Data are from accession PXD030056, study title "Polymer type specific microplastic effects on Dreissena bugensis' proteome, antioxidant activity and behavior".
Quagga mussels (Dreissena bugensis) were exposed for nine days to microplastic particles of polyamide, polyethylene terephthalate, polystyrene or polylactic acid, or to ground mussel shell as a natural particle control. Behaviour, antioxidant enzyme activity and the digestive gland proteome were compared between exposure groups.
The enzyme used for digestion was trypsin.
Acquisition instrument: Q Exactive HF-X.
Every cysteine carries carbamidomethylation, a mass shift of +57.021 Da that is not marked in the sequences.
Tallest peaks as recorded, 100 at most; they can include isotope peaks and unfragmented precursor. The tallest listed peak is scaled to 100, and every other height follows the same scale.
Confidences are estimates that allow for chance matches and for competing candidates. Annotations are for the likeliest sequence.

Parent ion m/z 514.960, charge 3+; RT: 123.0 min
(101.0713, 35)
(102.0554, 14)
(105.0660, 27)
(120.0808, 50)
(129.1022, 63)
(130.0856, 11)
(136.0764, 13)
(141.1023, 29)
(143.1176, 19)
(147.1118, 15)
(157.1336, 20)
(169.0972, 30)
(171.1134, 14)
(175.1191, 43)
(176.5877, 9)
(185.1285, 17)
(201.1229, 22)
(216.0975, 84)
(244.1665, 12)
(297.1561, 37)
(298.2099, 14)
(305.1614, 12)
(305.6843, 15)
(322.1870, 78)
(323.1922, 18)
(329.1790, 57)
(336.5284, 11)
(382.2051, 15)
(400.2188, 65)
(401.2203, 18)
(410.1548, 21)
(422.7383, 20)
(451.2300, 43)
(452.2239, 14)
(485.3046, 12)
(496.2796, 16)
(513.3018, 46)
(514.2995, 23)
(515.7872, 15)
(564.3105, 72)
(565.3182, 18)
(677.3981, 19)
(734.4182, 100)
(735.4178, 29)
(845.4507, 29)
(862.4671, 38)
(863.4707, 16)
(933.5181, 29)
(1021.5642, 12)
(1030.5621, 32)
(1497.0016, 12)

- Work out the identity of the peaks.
  175.1191: y1, 322.1870: y2, 451.2300: y3, 564.3105: y4, 677.3981: y5, 734.4182: y6, 862.4671: y7, 933.5181: y8, 1030.5621: y9, 216.0975: b2, 329.1790: b3, 400.2188: b4, 513.3018: b5, 305.1614: y2-NH3, 845.4507: y7-NH3, 422.7383: y7-H2O^2, 382.2051: b4-H2O, 496.2796: b5-NH3, 485.3046: a5, 141.1023: internal PA-CO, 143.1176: internal GL-CO, 157.1336: internal IA-CO, 169.0972: internal PA, 171.1134: internal GL, 185.1285: internal IA, 297.1561: internal PAQ, 298.2099: internal IAI, 101.0713: imm. Q, 102.0554: imm. E, 120.0808: imm. F, 323.1922: y2 iso1, 401.2203: b4 iso1, 565.3182: y4 iso1, 735.4178: y6 iso1, 863.4707: y7 iso1

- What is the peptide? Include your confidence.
  SQIAIPAQGLIEFR (0.99)